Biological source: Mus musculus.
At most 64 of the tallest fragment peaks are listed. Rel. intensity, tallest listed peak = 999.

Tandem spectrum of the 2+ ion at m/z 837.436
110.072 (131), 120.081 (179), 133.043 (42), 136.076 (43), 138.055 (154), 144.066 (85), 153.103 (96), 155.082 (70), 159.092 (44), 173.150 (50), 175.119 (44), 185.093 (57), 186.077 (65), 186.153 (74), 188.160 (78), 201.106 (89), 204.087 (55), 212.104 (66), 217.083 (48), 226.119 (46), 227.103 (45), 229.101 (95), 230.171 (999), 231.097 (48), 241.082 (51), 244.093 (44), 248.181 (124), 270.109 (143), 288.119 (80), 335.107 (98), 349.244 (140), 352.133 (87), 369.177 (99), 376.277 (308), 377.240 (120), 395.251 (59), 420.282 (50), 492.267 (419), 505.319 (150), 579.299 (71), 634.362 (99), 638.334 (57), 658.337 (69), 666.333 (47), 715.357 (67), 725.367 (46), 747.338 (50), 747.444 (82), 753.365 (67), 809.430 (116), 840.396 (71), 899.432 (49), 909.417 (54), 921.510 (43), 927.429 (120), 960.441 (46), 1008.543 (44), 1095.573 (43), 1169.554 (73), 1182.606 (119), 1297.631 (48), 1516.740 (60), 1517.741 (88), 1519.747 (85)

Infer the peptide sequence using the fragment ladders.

For precursor m/z 837.436 and charge 2+: neutral mass 1672.857 Da.

Reading the y ions from the C-terminus, with water plus a proton (19.018) as the start:
y1 376.277: +357.259 = K(+229.16)
y2 505.319: +129.042 = E
y3 634.362: +129.043 = E
y4 747.444: +113.082 = L/I
y6 921.510: +174.066 = perhaps S + S
y7 1008.543: +87.033 = S
y8 1095.573: +87.030 = S
y9 1182.606: +87.033 = S
y10 1297.631: +115.025 = perhaps D
Whole peptide (MH+) minus the last y ion: 376.23 = F with the terminal +229.16

Series: b; read from: N-terminus; start: a proton (1.007):
b1 377.240: +376.233 = F with the terminal +229.16
b2 492.267: +115.027 = perhaps D
b3 579.299: +87.032 = S
b4 666.333: +87.034 = S
b5 753.365: +87.032 = S
b6 840.396: +87.031 = S
b7 927.429: +87.033 = S
b9 1169.554: +242.125 = possibly E + L/I (order not shown)
Subtract the last b ion from the whole peptide (MH+, less water): 486.30 = possibly E + K(+229.16) (order not shown)

Together the steps give [TMT6plex]-F[115.027 Da]SSSSSLEEK[TMT6plex], with each open stretch written as its mass. Each L may be isoleucine.

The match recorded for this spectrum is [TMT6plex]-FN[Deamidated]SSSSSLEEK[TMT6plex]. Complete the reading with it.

N[Deamidated] weighs 115.027, for the gap of 115.027.
Its calculated mass is 1672.856 Da, and the precursor gives 1672.857.

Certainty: 99%
Fragment annotation:
* 120.08 = immonium F
* 230.17 = tag ion
* 349.24 = a1
* 376.28 = y1
* 377.24 = b1
* 492.27 = b2
* 505.32 = y2
* 579.30 = b3
* 634.36 = y3
* 638.33 = a4
* 666.33 = b4
* 725.37 = a5
* 747.44 = y4
* 753.37 = b5
* 840.40 = b6
* 899.43 = a7
* 909.42 = b7-H2O
* 921.51 = y6
* 927.43 = b7
* 1008.54 = y7
* 1095.57 = y8
* 1169.55 = b9
* 1182.61 = y9
* 1297.63 = y10